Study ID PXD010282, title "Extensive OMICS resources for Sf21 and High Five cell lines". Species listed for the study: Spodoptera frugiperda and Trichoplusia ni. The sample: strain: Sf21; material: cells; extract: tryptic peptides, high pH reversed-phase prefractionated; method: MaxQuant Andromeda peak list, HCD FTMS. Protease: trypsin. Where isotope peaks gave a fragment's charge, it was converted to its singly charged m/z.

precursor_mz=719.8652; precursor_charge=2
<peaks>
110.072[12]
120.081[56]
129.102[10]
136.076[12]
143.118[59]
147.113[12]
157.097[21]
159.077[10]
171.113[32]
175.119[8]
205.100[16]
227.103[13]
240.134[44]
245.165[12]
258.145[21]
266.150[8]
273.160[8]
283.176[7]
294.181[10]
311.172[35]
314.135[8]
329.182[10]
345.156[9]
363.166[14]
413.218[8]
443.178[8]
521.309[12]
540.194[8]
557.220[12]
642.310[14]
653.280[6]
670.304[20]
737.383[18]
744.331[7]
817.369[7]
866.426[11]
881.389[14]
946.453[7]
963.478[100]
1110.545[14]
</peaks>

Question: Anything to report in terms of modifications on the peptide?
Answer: No.

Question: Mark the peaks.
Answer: y1 +K = 147.11 | y2 +F = 294.18 | y4 +NL = 521.31 | y6 +SE = 737.38 | y7 +E = 866.43 | y8 +P = 963.48 | y9 +F = 1110.55 | b2 +GI = 171.11 | b3 +S = 258.15 | b4 +A = 329.18 | y1-H2O = 129.10 | y8-NH3 = 946.45 | b3-H2O = 240.13 | b4-H2O = 311.17 | a2 = 143.12 | internal SA = 159.08 | internal PE = 227.10 | internal PES = 314.14 | internal PESE = 443.18 | internal PESEN = 557.22 | internal PESENL = 670.30 | imm F = 120.08

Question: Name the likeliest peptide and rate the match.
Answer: GISAFPESENLFK [0.99]

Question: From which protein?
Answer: Ubiquitin-conjugating enzyme E2 C (LOC118277370, A0A2H1W6X6, Spodoptera frugiperda), residues 49 to 61 (not unique: other genes encoding it, 1).